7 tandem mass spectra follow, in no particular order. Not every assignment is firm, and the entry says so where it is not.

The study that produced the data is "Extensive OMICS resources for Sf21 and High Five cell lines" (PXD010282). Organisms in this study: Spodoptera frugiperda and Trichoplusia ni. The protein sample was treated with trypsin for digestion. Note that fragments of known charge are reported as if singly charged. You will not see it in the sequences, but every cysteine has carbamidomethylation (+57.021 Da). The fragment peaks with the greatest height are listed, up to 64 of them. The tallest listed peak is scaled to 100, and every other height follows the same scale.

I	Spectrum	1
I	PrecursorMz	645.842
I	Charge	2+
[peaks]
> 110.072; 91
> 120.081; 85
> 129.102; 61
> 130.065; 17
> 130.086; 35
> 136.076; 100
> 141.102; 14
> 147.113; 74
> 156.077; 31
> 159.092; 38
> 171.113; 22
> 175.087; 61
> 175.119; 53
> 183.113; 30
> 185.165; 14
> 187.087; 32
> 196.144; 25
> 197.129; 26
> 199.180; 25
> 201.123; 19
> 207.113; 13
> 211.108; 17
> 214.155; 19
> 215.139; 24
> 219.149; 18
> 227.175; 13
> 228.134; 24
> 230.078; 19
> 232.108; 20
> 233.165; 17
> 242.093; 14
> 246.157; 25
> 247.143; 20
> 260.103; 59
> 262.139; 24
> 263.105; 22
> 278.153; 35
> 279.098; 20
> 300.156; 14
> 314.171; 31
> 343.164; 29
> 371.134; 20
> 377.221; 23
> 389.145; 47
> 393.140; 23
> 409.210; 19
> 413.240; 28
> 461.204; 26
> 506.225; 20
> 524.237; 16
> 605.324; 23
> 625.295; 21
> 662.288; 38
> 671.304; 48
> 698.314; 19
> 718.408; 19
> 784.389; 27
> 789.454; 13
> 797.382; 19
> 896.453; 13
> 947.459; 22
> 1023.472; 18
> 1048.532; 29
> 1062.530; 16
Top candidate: QLTNDILMWR picked at isotope +1
Reliability: 60%
Labelled peaks:
- 175.119: y1
- 159.092: Imm-W
- 1048.532: y8
- 605.324: y4
- 214.155: a2
- 718.408: y5

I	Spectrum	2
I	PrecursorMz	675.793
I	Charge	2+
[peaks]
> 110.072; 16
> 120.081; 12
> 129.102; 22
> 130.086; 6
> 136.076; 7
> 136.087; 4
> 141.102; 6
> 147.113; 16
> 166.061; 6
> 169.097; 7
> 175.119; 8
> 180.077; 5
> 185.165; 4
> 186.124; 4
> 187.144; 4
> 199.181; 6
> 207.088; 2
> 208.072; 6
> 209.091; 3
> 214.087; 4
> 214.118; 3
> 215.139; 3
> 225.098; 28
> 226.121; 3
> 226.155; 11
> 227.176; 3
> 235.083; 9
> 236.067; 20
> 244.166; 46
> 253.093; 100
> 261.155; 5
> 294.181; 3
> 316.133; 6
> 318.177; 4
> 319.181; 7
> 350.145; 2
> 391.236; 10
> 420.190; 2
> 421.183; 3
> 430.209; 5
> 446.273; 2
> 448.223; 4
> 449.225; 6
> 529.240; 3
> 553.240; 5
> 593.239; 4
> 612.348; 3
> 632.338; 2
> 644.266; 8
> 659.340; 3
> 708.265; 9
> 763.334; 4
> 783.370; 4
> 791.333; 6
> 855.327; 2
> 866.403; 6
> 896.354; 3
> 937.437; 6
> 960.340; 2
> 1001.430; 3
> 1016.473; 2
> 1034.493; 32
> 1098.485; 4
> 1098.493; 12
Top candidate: DHPAM[+15.9949]SW[+3.9949]DFPK
Reliability: 85%
Labelled peaks:
- 253.093: b2
- 244.166: y2
- 1034.493: y9-CH4SO
- 225.098: a2
- 129.102: y1-H2O
- 110.072: Imm-H
- 147.113: y1
- 120.081: Imm-F
- 1098.493: y9
- 226.155: y2-H2O
- 391.236: y3
- 235.083: b2-H2O
- 708.265: int(PAM[+15.9949]SW[+3.9949]D)
- 169.097: int(PA)
- 130.086: y1-NH3
- 937.437: y8-CH4SO
- 316.133: int(PAM[+15.9949])
- 141.102: int(PA-CO)
- 866.403: y7-CH4SO
- 783.370: y6
- 593.239: int(PAM[+15.9949]SW[+3.9949])
- 896.354: b8-CH4SO
- 1001.430: y8
- 421.183: b4
- 350.145: b3
- 960.340: b8

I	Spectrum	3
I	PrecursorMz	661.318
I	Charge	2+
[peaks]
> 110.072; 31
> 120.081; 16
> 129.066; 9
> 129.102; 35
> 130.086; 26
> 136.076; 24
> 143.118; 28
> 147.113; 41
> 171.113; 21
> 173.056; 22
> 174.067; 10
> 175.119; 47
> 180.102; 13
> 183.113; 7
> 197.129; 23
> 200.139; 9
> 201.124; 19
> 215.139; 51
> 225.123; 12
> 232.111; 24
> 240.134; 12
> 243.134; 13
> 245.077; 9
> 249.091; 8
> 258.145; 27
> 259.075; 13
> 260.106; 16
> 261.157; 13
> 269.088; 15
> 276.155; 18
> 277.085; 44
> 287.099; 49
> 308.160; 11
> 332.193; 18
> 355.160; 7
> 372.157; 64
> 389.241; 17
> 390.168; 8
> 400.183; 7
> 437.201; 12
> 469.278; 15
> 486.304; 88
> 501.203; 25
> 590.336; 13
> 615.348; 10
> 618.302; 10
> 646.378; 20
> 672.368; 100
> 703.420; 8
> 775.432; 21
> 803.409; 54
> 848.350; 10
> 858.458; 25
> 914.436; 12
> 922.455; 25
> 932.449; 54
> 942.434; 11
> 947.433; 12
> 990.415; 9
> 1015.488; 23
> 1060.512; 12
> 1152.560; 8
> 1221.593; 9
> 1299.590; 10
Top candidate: N[+0.9840]GNIM[+15.9949]EGSLLEK
Reliability: 98%
Labelled peaks:
- 372.157: int(IM[+15.9949]E-H2O)
- 287.099: b3
- 147.113: y1
- 129.102: y1-H2O
- 258.145: y2-H2O
- 130.086: y1-NH3
- 922.455: y8
- 858.458: y8-CH4SO
- 173.056: b2
- 646.378: y6
- 276.155: y2
- 389.241: y3
- 269.088: b3-H2O
- 390.168: int(IM[+15.9949]E)
- 400.183: b4

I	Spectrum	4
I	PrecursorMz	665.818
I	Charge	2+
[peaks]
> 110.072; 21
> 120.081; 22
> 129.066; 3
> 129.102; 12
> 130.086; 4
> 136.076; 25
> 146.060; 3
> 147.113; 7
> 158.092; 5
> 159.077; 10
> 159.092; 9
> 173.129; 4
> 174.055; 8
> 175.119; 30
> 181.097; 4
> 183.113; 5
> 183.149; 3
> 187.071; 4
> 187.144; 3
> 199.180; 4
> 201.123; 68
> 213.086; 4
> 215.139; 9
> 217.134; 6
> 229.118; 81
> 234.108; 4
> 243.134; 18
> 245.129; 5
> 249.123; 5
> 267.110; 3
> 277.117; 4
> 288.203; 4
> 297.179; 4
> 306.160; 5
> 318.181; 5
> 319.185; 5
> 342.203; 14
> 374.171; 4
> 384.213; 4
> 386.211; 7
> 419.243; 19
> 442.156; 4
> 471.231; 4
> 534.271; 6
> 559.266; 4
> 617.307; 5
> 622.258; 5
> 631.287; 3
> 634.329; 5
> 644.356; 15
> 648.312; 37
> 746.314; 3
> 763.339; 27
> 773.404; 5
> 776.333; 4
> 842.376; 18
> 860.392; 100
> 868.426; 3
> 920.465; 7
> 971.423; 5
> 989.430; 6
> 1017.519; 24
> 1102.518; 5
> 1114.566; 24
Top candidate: DLLEPN[+0.9840]NDIMR
Reliability: 99%
Labelled peaks:
- 860.392: y7
- 229.118: b2
- 201.123: a2
- 648.312: y5
- 175.119: y1
- 763.339: y6
- 419.243: y3
- 243.134: int(LE)
- 842.376: y7-H2O
- 342.203: b3
- 215.139: int(LE-CO)
- 534.271: y4
- 989.430: y8
- 306.160: y2
- 971.423: y8-H2O
- 1102.518: y9
- 158.092: y1-NH3
- 442.156: int(PN[+0.9840]ND)
- 213.086: int(PN[+0.9840])
- 746.314: y6-NH3
- 631.287: y5-NH3

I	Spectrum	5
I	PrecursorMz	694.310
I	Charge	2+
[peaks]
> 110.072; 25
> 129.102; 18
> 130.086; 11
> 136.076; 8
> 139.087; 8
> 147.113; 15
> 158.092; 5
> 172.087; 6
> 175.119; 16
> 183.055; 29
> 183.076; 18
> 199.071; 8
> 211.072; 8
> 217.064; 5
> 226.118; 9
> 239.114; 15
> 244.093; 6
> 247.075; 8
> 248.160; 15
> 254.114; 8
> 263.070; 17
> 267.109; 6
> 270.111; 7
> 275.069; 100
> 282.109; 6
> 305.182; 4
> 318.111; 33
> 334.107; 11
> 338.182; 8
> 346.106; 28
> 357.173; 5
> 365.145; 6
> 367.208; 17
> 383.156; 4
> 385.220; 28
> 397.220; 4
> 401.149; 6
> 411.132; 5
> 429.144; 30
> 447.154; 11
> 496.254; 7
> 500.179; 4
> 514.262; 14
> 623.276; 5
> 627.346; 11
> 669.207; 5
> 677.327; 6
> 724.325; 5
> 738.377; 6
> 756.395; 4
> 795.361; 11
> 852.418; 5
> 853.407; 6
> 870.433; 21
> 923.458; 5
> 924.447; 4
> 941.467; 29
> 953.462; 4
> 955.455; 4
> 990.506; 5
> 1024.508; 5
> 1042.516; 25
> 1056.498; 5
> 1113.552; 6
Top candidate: [+27.9949]-MDATANELEHTK
Reliability: 90%
Labelled peaks:
- 275.069: b2
- 318.111: a3
- 429.144: b4-H2O
- 941.467: y8
- 385.220: y3
- 346.106: b3
- 110.072: Imm-H
- 1042.516: y9
- 870.433: y7
- 129.102: y1-H2O
- 367.208: y3-H2O
- 147.113: y1
- 239.114: int(HT)
- 248.160: y2
- 514.262: y4
- 130.086: y1-NH3
- 447.154: b4
- 627.346: y5
- 247.075: a2
- 496.254: y4-H2O
- 738.377: y6-H2O
- 1113.552: y10
- 267.109: int(EH)
- 244.093: int(NE)
- 853.407: y7-NH3
- 923.458: y8-H2O
- 1024.508: y9-H2O
- 852.418: y7-H2O
- 756.395: y6
- 500.179: b5-H2O
- 924.447: y8-NH3

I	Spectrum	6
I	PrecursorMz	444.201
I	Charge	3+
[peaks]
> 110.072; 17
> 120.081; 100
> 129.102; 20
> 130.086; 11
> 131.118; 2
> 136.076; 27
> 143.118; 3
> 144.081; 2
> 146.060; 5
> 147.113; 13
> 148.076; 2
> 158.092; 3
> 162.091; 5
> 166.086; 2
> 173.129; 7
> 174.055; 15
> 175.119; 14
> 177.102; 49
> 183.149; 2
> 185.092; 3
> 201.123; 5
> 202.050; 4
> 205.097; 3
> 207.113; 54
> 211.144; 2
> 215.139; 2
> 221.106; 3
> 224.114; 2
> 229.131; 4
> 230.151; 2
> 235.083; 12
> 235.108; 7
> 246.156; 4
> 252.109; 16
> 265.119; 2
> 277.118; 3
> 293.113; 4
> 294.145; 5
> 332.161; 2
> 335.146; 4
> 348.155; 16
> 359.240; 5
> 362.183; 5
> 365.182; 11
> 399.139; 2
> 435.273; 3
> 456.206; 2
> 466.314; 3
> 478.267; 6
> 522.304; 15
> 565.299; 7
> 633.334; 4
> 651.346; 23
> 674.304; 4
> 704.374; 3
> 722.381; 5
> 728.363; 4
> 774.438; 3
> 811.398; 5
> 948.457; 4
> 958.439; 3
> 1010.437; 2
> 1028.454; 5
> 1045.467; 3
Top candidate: GFNHM[+15.9949]YSIW[+31.9898]K
Reliability: 90%
Labelled peaks:
- 120.081: Imm-F
- 177.102: a2
- 136.076: Imm-Y
- 129.102: y1-H2O
- 110.072: Imm-H
- 348.155: y2-NH3
- 252.109: int(NH)
- 147.113: y1
- 365.182: y2
- 130.086: y1-NH3
- 173.129: int(SI-CO)
- 565.299: y4
- 478.267: y3
- 201.123: int(SI)
- 811.398: y6-CH4SO
- 293.113: b5-H2O^2
- 728.363: y5
- 948.457: y7-CH4SO
- 205.097: b2
- 224.114: int(NH-CO)
- 332.161: int(IW[+31.9898])

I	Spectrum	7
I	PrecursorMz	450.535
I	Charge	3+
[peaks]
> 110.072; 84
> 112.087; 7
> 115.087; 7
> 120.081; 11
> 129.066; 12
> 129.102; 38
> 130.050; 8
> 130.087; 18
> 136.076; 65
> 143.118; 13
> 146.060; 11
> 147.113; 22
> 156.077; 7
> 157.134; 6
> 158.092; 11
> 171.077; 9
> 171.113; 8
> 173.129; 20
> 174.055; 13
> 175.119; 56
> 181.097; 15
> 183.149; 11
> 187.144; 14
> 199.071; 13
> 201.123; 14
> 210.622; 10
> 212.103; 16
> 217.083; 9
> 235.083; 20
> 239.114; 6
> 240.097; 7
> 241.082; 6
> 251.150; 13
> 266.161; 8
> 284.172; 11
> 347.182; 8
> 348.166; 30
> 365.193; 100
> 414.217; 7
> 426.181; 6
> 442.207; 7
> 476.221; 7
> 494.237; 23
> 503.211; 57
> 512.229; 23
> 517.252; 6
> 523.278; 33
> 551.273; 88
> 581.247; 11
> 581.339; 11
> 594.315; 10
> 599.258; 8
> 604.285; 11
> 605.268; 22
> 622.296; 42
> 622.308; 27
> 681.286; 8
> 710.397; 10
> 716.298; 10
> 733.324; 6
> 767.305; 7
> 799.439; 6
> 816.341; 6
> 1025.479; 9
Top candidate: NHLM[+15.9949]SEQEW[+3.9949]R
Reliability: 90%
Labelled peaks:
- 365.193: b3
- 110.072: Imm-H
- 175.119: y1
- 622.296: y4
- 348.166: b3-NH3
- 494.237: y3
- 512.229: b4
- 605.268: y4-NH3
- 235.083: b2-NH3
- 604.285: y4-H2O
- 158.092: y1-NH3
- 581.247: b5-H2O
- 599.258: b5
- 347.182: b3-H2O
- 476.221: y3-H2O
- 112.087: Imm-R-NH3
- 733.324: y5-H2O